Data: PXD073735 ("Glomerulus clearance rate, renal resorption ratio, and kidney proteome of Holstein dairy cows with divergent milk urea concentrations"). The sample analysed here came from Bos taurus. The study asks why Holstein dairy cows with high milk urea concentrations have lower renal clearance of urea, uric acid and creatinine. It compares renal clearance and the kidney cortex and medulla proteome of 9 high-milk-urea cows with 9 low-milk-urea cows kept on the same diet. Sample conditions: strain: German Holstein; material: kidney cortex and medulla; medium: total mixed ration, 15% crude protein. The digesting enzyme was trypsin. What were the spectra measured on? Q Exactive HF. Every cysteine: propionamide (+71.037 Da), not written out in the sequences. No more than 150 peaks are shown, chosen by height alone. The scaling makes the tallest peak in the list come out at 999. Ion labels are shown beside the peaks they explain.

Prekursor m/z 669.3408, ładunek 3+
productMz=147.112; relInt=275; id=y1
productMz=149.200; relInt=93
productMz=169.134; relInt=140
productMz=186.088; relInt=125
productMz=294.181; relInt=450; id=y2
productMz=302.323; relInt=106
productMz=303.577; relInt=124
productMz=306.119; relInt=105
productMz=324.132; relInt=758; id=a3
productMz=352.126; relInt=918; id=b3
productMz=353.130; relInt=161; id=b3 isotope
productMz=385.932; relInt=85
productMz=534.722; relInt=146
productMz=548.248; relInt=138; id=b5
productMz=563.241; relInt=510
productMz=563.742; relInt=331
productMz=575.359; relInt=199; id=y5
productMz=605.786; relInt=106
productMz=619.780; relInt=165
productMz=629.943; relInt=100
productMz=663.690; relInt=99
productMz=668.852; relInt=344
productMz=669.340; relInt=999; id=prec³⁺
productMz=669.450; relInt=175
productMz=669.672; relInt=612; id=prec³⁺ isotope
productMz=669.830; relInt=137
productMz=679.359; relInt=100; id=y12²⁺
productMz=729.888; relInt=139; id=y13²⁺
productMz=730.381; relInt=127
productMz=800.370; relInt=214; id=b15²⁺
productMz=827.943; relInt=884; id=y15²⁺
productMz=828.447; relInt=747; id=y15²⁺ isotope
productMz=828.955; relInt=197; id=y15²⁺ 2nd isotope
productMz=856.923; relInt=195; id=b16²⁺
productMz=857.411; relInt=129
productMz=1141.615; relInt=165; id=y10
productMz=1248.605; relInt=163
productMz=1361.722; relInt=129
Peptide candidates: {"(fo)-EGHPVTSEPSRPEPAIFK": 0.40, "another sequence or form": 0.60}
Observed mass: 2005.001 Da